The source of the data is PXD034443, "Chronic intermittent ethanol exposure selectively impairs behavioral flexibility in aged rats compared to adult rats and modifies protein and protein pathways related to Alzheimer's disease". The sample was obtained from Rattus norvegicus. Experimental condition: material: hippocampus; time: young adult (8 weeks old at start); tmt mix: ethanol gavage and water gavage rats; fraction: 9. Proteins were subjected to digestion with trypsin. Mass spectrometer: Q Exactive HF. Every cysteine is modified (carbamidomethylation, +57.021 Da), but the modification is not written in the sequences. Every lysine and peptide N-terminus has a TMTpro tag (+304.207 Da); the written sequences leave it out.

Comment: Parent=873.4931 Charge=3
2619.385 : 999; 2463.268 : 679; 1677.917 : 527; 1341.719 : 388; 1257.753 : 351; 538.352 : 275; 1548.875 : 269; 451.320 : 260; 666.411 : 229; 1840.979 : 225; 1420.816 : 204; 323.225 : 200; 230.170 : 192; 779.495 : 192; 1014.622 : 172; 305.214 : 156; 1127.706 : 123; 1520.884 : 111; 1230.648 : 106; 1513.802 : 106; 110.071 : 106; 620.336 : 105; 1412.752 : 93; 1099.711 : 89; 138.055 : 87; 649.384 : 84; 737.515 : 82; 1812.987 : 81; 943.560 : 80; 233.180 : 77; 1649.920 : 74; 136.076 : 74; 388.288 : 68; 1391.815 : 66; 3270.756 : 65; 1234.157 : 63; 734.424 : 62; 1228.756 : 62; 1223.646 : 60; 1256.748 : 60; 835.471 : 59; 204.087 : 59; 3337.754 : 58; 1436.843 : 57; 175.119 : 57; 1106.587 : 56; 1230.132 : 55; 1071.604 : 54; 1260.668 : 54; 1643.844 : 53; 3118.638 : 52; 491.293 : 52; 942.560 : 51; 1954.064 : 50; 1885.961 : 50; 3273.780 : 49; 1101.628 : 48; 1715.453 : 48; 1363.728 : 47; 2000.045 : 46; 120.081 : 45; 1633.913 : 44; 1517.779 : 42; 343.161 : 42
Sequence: KYNIEYQEYLQSK - 0.99
Chemical formula: C102[13C]21H191N21[15N]6O34
Calculated monoisotopic mass: 2617.4573 Da
Intensity explained: 23%
Bond coverage: 10 of 12
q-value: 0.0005
Taxon: Rattus norvegicus
Precursor neutral mass: 2617.457 Da
Explained peaks: 136.08: Imm-Y | 305.21: cleaved tag | 451.32: y1 | 538.35: y2 | 649.38: y3-NH3 | 666.41: y3 | 737.52: b1 | 779.50: y4 | 942.56: y5 | 1014.62: b3 | 1071.60: y6 | 1099.71: a4 | 1127.71: b4 | 1228.76: a5 | 1256.75: b5